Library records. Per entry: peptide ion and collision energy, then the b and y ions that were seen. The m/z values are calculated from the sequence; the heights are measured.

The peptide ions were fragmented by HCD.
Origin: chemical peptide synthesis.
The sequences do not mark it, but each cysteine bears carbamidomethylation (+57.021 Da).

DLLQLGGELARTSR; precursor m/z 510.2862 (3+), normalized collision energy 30
175.119 3 y1
229.118 35 b2
342.202 9 b3
352.214 4 y6++
445.246 7 y8++
470.261 3 b4
473.757 78 y9++
530.299 100 y10++
594.328 100 y11++
634.354 1 b12++
650.870 71 y12++

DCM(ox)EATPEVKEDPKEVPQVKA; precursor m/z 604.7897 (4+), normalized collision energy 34
218.150 34 y2
271.668 6 y5++
276.065 31 b2
317.218 11 y3
423.100 12 b3
445.277 2 y4
449.771 12 y8++
498.298 100 y9++
542.330 45 y5
552.143 9 b4
564.977 5 y15+++
598.660 2 y16+++
620.333 2 y11++
623.180 7 b5
641.398 8 y6
653.768 2 b11++
665.353 2 y18+++
684.380 3 y12++
714.365 2 y19+++
724.228 5 b6
733.914 3 y13++
770.441 14 y7
798.436 2 y14++
846.962 10 y15++
897.486 2 y16++
898.536 5 y8
933.004 2 y17++
995.588 3 y9

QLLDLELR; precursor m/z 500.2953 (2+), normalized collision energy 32
175.119 15 y1
242.150 12 b2
288.203 43 y2
355.234 5 b3
379.724 3 y6++
417.246 29 y3
530.330 67 y4
645.357 100 y5
758.441 100 y6
871.525 11 y7

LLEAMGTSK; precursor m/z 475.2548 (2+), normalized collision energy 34
147.113 13 y1
227.175 29 b2
234.145 25 y2
262.131 2 y5++
335.193 15 y3
356.218 4 b3
392.214 35 y4
523.254 36 y5
594.292 48 y6
723.334 100 y7
836.418 36 y8

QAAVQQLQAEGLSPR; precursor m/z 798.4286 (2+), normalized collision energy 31
175.119 8 y1
200.103 70 b2
271.140 100 b3
272.172 41 y2
359.204 57 y3
370.208 47 b4
472.288 7 y4
498.267 16 b5
529.309 57 y5
549.799 2 y10++
613.828 3 y11++
626.326 6 b6
658.352 28 y6
729.389 54 y7
739.410 6 b7
857.448 66 y8
867.468 2 b8
970.532 55 y9
1067.548 1 b10
1098.590 55 y10
1226.649 67 y11
1237.654 1 b12
1325.717 23 y12
1396.754 19 y13
1467.791 2 y14